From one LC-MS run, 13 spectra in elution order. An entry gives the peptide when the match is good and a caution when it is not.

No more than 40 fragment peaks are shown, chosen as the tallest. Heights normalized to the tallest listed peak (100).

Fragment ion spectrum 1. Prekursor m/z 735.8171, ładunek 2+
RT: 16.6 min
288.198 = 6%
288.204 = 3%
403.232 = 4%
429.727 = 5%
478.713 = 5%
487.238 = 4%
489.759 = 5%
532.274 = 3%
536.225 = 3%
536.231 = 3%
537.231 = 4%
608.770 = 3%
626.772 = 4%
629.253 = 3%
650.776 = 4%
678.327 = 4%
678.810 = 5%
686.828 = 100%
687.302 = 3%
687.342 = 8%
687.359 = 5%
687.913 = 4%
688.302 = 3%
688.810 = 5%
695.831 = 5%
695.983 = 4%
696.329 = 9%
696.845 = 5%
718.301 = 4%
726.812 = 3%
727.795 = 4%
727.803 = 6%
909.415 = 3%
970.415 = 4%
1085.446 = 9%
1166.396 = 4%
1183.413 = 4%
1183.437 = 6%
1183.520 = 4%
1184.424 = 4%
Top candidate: NVADDTRS(ph)EDLR
Estimated probability: 50%
Alternatives: NVADDT(ph)RSEDLR 50%
The fragments leave the site open.
Protein: Serine/arginine-rich splicing factor 10 (SRSF10, O75494); Residues: 16-27; Protein's organism: Homo sapiens; Neutral mass: 1469.620 Da
Peaks accounted for, assuming the first:
686.828: parent-H3PO4++
1085.446: b10-H3PO4
1183.437: b10
429.727: y7-H3PO4++
478.713: y7++
487.238: y8-H3PO4++
403.232: y3
970.415: b9-H3PO4
1166.396: b10-NH3
629.253: y10++
726.812: parent-H2O++
536.225: y8++
532.274: y4
288.204: y2

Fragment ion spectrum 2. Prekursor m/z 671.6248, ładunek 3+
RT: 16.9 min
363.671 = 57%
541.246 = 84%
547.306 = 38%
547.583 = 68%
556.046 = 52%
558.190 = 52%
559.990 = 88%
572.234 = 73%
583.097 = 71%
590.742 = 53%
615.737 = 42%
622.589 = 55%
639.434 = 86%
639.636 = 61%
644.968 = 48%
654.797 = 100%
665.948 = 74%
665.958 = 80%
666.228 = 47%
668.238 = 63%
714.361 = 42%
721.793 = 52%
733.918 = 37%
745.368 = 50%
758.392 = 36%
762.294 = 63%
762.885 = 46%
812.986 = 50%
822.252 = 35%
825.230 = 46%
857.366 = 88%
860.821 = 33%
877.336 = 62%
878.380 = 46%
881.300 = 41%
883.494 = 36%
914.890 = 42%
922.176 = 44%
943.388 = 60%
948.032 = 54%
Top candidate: KGDEPQASGY(ph)HSEGETLK
Estimated probability: 75%
Alternatives: KGDEPQASGYHS(ph)EGETLK 15%
The fragments leave the site open.
Protein: Ubiquitin carboxyl-terminal hydrolase 54 (USP54, Q70EL1); Residues: 470-487; Protein's organism: Homo sapiens; Neutral mass: 2011.853 Da
Peaks accounted for, assuming the first:
665.948: parent-NH3+++
572.234: y9++
762.294: b14++
877.336: b16++
363.671: b7++
745.368: y7-H2O
547.306: y5

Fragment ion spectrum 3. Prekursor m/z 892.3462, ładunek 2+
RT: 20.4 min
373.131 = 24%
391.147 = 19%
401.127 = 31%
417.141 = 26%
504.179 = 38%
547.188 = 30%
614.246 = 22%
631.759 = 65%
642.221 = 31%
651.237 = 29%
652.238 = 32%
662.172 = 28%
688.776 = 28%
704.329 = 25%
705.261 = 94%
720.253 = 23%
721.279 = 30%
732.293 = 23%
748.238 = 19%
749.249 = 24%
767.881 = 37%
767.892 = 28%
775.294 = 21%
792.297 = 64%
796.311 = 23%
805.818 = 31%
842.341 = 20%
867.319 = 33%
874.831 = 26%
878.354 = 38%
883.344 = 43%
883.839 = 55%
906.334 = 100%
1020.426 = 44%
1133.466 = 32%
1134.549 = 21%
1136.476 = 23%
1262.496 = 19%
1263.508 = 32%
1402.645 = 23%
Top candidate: SSESMENINSGY(ph)ETR
Estimated probability: 90%
Alternatives: none
PTMs: phosphorylation on Y12; Formula: C67H107N20O33PS; Calculated monoisotopic mass: 1782.6768 Da; Precursor mass error: +0.6 ppm; Protein: Inactive histone-lysine N-methyltransferase 2E (KMT2E, Q8IZD2); Residues: 474-488; Protein's organism: Homo sapiens; Neutral mass: 1782.678 Da; Order not fixed by the main ion series: S1-S4, N7-I8, G11-R15
Peaks accounted for:
906.334: y7
705.261: y5
631.759: y10++
792.297: y6
883.839: parent-NH3++
883.344: parent-H2O++
878.354: b8
504.179: b5-H2O
1133.466: y9
651.237: b6
688.776: y11-NH3++
373.131: b4-H2O
732.293: y12-NH3++
796.311: y13-H2O++
748.238: b7-NH3
391.147: b4
1262.496: y10

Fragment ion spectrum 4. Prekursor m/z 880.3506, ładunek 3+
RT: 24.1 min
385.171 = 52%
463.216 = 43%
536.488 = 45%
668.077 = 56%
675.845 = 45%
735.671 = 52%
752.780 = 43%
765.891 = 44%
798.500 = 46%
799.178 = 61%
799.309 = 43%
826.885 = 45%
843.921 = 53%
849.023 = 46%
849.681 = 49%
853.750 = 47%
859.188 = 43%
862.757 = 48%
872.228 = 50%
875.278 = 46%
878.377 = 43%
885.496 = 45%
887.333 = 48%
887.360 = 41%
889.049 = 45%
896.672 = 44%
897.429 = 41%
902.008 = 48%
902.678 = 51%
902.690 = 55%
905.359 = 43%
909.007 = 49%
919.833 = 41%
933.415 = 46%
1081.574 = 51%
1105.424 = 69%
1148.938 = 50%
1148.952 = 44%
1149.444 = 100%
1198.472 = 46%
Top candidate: DQVSGSGANNTEWDTGY(ph)DSDERR
Estimated probability: 35%
Alternatives: DQVSGSGANNTEWDTGYDS(ph)DERR 15%; DQVSGSGANNTEWDT(ph)GYDSDERR 5%
The fragments leave the site open.
Neutral mass: 2638.030 Da
Peaks accounted for, assuming the first:
1149.444: y20++ isotope
1105.424: y19++
1148.938: y20++
1198.472: y21++
799.309: b9-NH3

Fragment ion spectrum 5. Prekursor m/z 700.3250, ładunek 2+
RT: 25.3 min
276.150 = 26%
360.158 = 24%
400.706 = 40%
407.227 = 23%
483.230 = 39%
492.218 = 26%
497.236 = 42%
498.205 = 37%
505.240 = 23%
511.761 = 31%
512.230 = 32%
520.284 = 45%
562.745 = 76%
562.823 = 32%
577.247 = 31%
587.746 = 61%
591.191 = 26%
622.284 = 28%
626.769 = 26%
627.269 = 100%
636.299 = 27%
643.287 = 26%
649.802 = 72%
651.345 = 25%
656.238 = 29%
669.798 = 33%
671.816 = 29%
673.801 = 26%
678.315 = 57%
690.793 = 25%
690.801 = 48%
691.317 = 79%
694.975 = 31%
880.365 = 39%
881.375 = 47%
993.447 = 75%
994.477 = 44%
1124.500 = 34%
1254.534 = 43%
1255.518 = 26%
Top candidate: THY(ph)RLELMEK
Estimated probability: 95%
Alternatives: none
PTMs: phosphorylation on Y3; Formula: C58H95N16O20PS; Calculated monoisotopic mass: 1398.6367 Da; Precursor mass error: -0.9 ppm; Protein: FACT complex subunit SSRP1 (SSRP1, Q08945); Residues: 91-100; Protein's organism: Homo sapiens; Neutral mass: 1398.635 Da; Order not fixed by the main ion series: H2-E6
Peaks accounted for:
627.269: b9++
691.317: parent-H2O++
562.745: b8++
993.447: b7
649.802: y9++
520.284: y4
497.236: b7++
880.365: b6
1124.500: b8
276.150: y2
651.345: parent-H3PO4++

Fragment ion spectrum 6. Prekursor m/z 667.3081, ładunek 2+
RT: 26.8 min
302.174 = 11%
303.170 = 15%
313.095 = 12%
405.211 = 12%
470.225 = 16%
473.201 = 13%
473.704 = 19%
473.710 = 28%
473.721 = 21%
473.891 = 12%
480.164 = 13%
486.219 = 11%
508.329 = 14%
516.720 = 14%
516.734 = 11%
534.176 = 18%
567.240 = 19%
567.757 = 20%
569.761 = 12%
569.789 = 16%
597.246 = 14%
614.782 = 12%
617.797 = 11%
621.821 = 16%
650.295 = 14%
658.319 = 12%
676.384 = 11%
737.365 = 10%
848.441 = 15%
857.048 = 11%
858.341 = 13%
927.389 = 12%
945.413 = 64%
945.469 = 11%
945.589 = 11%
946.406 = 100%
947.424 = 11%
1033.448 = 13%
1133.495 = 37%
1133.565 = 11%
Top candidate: SITSPTTLY(ph)DR
Estimated probability: 90%
Alternatives: none
PTMs: phosphorylation on Y9; Formula: C54H89N14O23P; Calculated monoisotopic mass: 1332.5963 Da; Precursor mass error: +4.0 ppm; Protein: Retinoblastoma-like protein 2 (RBL2, Q08999); Residues: 659-669; Protein's organism: Homo sapiens; Neutral mass: 1332.602 Da; Order not fixed by the main ion series: S1-I2, P5-R11
Peaks accounted for:
945.413: y7
1133.495: y9
567.240: y9++
516.720: y8++
473.201: y7++
927.389: y7-H2O
614.782: y10-H2O++
302.174: b3

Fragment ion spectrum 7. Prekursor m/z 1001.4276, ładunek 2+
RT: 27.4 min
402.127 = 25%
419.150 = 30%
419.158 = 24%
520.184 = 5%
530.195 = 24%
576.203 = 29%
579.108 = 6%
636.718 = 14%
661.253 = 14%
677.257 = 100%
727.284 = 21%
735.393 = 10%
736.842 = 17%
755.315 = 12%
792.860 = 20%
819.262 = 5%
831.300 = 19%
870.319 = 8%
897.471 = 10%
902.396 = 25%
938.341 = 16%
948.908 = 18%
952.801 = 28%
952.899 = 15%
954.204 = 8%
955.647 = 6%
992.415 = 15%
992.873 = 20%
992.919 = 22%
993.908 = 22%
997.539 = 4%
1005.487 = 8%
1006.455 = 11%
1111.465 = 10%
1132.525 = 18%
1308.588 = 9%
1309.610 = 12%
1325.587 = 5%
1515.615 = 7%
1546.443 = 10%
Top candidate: DDGNQPQDQITITGY(ph)EK
Estimated probability: 90%
Alternatives: none
PTMs: phosphorylation on Y15; Formula: C80H125N22O36P; Calculated monoisotopic mass: 2000.8364 Da; Precursor mass error: +2.1 ppm; Protein: Vigilin (HDLBP, Q00341); Residues: 1092-1108; Protein's organism: Homo sapiens; Neutral mass: 2000.841 Da; Order not fixed by the main ion series: D1-N4, P6-D8, Q9-I10, T11-I12, G14-K17
Peaks accounted for:
677.257: y5
576.203: y4
402.127: b4
530.195: b5
992.919: parent-NH3++
1132.525: y9
736.842: y12++
992.415: parent-H2O++
1111.465: b10
1308.588: b12-NH3
870.319: b8
1325.587: b12

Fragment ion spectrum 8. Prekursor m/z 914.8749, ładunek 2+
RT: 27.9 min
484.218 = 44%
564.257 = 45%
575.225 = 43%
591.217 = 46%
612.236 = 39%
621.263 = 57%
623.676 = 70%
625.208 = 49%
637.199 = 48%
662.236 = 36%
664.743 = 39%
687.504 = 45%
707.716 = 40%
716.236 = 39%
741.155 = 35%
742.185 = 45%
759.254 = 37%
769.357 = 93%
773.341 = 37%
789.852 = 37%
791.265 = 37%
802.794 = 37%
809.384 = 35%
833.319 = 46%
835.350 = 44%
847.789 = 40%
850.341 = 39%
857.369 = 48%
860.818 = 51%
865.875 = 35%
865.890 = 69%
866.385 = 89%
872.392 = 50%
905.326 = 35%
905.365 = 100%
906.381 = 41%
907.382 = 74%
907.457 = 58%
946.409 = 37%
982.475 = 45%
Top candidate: GKYS(ph)DDTPLPTPSY(ph)K
Estimated probability: 35%
Alternatives: GKYSDDT(ph)PLPTPSY(ph)K 10%
The fragments leave the site open.
Neutral mass: 1827.735 Da
Peaks accounted for, assuming the first:
866.385: parent-H3PO4++ isotope
865.890: parent-H3PO4++
833.319: b14-NH3++
982.475: y8
773.341: y13-H3PO4++

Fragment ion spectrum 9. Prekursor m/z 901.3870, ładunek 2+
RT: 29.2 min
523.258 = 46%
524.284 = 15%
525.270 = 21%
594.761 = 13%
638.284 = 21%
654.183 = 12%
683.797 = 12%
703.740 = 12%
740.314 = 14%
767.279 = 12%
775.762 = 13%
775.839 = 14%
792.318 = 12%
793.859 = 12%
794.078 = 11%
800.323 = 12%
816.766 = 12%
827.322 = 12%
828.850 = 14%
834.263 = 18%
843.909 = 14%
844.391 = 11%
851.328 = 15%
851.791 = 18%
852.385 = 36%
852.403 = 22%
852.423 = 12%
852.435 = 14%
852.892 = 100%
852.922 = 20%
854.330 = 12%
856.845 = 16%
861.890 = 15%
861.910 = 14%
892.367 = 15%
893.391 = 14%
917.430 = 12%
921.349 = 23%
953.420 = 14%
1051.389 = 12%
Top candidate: FESSY(ph)RNSLDSFGGR
Estimated probability: 15%
Alternatives: FESSYRNS(ph)LDSFGGR 15%; FESS(ph)YRNSLDSFGGR 15%; FES(ph)SYRNSLDSFGGR 10%
The fragments leave the site open.
Neutral mass: 1800.759 Da
Peaks accounted for, assuming the first:
523.258: y5
852.385: parent-H3PO4++
638.284: y6
892.367: parent-H2O++
1051.389: b8

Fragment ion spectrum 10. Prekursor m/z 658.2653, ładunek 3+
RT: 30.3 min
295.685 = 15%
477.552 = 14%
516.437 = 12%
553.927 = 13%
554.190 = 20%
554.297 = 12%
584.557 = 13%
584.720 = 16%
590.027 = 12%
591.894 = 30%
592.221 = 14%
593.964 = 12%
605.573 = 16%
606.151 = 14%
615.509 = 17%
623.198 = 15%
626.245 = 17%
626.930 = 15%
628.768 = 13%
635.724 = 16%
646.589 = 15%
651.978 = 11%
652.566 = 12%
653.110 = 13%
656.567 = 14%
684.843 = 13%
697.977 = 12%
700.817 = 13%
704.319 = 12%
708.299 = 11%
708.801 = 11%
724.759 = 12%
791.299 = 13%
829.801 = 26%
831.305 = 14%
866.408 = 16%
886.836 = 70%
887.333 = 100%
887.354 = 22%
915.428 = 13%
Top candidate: SLNY(ph)C(cam)GHIY(ph)TPISC(cam)K
Estimated probability: 40%
Alternatives: SLNY(ph)C(cam)GHIYT(ph)PISC(cam)K 10%
The fragments leave the site open.
Neutral mass: 1971.774 Da
Peaks accounted for, assuming the first:
887.333: y13++ isotope
886.836: y13++
829.801: y12++
724.759: b11-H2O++
708.801: y11++ isotope
708.299: y11++

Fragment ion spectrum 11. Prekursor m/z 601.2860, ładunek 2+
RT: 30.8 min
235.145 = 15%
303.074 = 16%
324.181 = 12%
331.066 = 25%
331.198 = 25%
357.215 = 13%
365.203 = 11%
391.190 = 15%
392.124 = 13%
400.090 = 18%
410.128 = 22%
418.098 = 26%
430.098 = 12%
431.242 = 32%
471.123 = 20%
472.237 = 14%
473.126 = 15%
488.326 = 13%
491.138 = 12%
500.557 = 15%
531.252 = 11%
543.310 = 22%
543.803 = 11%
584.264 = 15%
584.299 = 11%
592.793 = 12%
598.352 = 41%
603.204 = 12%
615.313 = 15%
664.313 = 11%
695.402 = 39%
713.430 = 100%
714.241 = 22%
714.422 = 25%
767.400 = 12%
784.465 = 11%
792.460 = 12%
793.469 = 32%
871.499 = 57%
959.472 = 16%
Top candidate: SY(ph)SAPQSLLR
Estimated probability: 90%
Alternatives: none
PTMs: phosphorylation on Y2; Formula: C49H81N14O19P; Calculated monoisotopic mass: 1200.5540 Da; Precursor mass error: +2.9 ppm; Protein: Zinc finger protein 865 (ZNF865, P0CJ78); Residues: 449-458; Protein's organism: Homo sapiens; Neutral mass: 1200.557 Da; Order not fixed by the main ion series: S1-Y2, P5-Q6, S7-R10
Peaks accounted for:
713.430: y6
871.499: y8
598.352: y5-H2O
418.098: b3
331.066: b2
714.241: b6
471.123: b4-H2O
400.090: b3-H2O
303.074: a2
357.215: y6++
488.326: y4
784.465: y7

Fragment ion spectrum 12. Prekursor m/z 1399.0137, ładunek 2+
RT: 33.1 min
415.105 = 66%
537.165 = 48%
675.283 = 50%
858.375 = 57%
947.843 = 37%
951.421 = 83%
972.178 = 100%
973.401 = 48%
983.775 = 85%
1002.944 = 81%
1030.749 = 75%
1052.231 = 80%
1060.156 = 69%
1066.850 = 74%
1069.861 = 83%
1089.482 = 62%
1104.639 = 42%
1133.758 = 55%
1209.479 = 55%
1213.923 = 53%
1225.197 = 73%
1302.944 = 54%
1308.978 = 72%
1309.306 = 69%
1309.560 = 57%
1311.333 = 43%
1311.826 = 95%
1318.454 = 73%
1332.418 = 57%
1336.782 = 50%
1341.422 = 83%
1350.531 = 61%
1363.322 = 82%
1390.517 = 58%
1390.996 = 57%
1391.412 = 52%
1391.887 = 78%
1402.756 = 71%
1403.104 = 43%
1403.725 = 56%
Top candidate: GAYGGGYGGYDDY(ph)NGYNDGYGFGSDR
Estimated probability: 25%
Alternatives: GAYGGGYGGY(ph)DDYNGYNDGYGFGSDR 10%; GAYGGGY(ph)GGYDDYNGYNDGYGFGSDR 10%; GAYGGGYGGYDDYNGY(ph)NDGYGFGSDR 5%
The fragments leave the site open.
Neutral mass: 2796.013 Da
Peaks accounted for, assuming the first:
1390.517: parent-NH3++
858.375: y8
973.401: y9
947.843: y16++

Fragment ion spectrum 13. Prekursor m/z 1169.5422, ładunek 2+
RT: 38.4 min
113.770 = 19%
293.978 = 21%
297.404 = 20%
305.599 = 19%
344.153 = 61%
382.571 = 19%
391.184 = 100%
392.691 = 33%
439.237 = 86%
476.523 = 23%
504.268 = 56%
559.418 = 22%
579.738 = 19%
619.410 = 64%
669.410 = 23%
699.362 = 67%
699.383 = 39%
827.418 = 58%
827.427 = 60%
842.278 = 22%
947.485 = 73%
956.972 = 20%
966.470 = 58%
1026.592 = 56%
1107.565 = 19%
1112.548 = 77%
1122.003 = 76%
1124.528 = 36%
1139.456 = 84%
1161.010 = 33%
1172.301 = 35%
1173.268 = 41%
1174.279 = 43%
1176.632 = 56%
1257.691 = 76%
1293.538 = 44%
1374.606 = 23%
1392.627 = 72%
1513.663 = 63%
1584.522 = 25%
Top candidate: NTQIELQSSPDVQNS(ph)LLEDK
Estimated probability: 55%
Alternatives: NTQIELQSS(ph)PDVQNSLLEDK 20%; NTQIELQS(ph)SPDVQNSLLEDK 10%
The fragments leave the site open.
Protein: Protein TASOR (TASOR, Q9UK61); Residues: 1544-1563; Protein's organism: Homo sapiens; Neutral mass: 2337.070 Da
Peaks accounted for, assuming the first:
391.184: y3
439.237: b4-H2O
699.362: b6
344.153: b3
827.427: b7
504.268: y4

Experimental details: Taxon: Homo sapiens. Recorded for this sample: strain: HEK293T; material: cell lysate; extract: TiO2 phosphopeptide enrichment. The proteins were cleaved with trypsin.